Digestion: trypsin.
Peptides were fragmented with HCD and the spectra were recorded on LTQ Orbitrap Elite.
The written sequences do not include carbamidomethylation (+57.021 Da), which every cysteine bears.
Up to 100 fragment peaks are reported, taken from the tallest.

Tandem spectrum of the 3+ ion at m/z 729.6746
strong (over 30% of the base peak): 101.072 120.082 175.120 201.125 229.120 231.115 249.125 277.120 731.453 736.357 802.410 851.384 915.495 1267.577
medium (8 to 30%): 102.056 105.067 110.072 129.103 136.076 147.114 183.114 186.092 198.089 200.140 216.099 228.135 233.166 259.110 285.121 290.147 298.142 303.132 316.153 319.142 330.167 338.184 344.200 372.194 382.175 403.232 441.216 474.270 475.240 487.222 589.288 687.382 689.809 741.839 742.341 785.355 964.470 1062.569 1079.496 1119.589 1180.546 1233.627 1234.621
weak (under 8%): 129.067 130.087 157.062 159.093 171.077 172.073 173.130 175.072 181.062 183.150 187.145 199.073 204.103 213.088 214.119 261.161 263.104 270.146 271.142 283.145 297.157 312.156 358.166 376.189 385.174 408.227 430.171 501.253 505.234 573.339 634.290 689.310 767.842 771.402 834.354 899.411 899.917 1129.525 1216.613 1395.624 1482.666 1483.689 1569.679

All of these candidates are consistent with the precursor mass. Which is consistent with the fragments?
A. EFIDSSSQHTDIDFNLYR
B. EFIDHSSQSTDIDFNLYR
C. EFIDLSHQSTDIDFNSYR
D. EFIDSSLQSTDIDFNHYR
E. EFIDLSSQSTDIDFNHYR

E - EFIDLSSQSTDIDFNHYR. The counts of b and y ions that match are 5 for A, 5 for B, 9 for C, 15 for D and 18 for E.

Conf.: 0.99
Interpreted peaks: 101.072: immonium Q | 102.056: a1 | 110.072: immonium H | 120.082: immonium F | 136.076: immonium Y | 157.062: int(SS-18) | 173.130: int(LS-28) | 175.072: int(SS) | 175.120: y1 | 183.114: int(LS-18) | 198.089: int(SQ-18) | 201.125: int(LS) | 216.099: int(SQ) | 229.120: int(ID) | 233.166: int(FI-28) | 249.125: a2 | 259.110: b2-18 | 261.161: int(FI) | 263.104: int(DF) | 277.120: b2 | 285.121: int(SSQ-18) | 298.142: int(DLS-18) | 303.132: int(SSQ) | 312.156: int(TDI-18) | 316.153: int(DLS) | 330.167: int(TDI) | 338.184: y2 | 372.194: b3-18 | 376.189: int(FID) | 475.240: y3 | 487.222: b4-18 | 505.234: b4 | 589.288: y4 | 634.290: y10^2 | 689.809: y11-17^2 | 736.357: y5 | 741.839: y12^2 | 742.341: y12^2 13C | 785.355: y13^2 | 834.354: y6-17 | 851.384: y6 | 899.411: y15^2 | 899.917: y15^2 13C | 964.470: y7 | 1079.496: y8 | 1180.546: y9 | 1267.577: y10 | 1395.624: y11 | 1482.666: y12